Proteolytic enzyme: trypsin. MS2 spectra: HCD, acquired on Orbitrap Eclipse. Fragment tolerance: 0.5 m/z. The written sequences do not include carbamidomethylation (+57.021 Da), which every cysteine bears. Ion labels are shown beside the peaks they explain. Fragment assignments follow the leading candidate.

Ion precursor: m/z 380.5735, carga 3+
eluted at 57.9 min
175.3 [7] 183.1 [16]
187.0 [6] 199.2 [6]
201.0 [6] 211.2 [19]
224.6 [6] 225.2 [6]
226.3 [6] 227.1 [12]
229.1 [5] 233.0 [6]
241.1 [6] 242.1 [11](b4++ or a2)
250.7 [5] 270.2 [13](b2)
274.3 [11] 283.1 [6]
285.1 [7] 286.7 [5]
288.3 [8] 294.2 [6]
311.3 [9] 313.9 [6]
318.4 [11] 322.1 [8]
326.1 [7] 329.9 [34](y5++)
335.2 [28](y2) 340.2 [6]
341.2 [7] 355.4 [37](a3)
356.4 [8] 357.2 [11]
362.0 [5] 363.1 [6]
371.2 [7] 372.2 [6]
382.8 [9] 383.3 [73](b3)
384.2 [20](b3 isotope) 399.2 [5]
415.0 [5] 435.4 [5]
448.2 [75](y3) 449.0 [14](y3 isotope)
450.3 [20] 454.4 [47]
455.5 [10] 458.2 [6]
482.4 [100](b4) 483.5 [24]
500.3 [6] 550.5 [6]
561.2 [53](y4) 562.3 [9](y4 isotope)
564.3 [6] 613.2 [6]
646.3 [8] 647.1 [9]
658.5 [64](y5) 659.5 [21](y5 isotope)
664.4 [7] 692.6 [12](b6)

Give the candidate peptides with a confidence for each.
1) RLIVPLLCR [99%]

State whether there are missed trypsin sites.
Yes; the enzyme missed 1, after R1.